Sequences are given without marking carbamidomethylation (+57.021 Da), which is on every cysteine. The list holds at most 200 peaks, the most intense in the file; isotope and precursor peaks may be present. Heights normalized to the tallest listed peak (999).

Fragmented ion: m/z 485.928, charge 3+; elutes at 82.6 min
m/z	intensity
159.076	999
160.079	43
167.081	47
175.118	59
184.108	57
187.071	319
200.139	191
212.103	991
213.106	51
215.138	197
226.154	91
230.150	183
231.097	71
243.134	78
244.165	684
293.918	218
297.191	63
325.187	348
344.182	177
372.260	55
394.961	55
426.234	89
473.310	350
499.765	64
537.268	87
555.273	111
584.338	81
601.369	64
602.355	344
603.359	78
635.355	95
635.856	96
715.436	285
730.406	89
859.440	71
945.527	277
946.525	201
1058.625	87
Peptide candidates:
1) DAPNLTELETKPK [toss-up, 50%]
2) DAPNITELETKPK [toss-up, 50%]
Neutral mass: 1454.762 Da
Ion assignments for the leading candidate:
244.165	y2
372.260	y3
473.310	y4
602.355	y5
715.436	y6
945.527	y8
1058.625	y9
635.355	y11++
187.071	b2
226.154	y2-H2O
584.338	y5-H2O
159.076	a2
184.108	internal-PN-CO
212.103	internal-PN
215.138	internal-LT
230.150	internal-TK
231.097	internal-TE
243.134	internal-EL
325.187	internal-PNL
344.182	internal-LTE
426.234	internal-PNLT
160.079	a2 iso1
213.106	internal-PN iso1
603.359	y5 iso1
635.856	y11++ iso1
946.525	y8 iso1

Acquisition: The sample: organism: Synechococcus sp; material: cells; medium: Aquil synthetic seawater. Proteins were digested with trypsin. Note that the instrument was Q Exactive.